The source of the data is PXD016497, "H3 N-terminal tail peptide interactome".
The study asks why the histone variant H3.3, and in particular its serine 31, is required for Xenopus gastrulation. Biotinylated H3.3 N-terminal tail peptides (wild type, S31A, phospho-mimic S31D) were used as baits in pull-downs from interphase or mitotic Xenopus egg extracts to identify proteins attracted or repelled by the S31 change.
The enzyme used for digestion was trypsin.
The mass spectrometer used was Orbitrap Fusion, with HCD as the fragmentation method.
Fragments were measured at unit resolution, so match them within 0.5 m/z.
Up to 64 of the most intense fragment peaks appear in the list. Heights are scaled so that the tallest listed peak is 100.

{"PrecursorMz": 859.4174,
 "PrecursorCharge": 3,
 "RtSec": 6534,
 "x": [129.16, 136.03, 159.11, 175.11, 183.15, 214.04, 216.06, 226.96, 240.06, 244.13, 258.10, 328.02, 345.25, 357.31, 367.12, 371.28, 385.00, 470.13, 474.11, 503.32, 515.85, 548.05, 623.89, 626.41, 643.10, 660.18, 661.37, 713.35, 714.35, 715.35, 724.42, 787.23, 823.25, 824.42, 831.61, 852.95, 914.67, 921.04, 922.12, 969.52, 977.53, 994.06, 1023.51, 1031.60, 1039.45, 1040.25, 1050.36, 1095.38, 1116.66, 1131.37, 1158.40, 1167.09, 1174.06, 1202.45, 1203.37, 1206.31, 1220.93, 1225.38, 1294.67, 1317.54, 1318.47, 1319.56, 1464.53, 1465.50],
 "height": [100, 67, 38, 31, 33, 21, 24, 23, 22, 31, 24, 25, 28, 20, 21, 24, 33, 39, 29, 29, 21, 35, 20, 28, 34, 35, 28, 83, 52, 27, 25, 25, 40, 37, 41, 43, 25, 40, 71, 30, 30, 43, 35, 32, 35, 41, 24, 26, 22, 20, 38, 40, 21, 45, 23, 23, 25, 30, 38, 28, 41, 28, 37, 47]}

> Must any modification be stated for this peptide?
None.

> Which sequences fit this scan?
QDTGIQLEKVFDYSEYWEVAR
Match probability: 0.99

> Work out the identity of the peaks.
imm(Y) (136.03), imm(W) (159.11), y1 (175.11), a2 (216.06), b2-NH3 (226.96), b2 (244.13), b5^2+ (258.10), b3-NH3 or y3-NH3 (328.02), y3 (345.25), y4 (474.11), b6 (643.10), y5 (660.18), y6 (823.25), y16^2+ (1031.60), y8 (1039.45), y18^2+ or b18^2+ (1116.66), y19^2+ (1167.09), y9 (1202.45), y9 isotope (1203.37), y10 (1317.54), y11 (1464.53)

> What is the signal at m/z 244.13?
The signal at m/z 244.13 corresponds to b2, namely the first 2 residues (QD), charge 1+.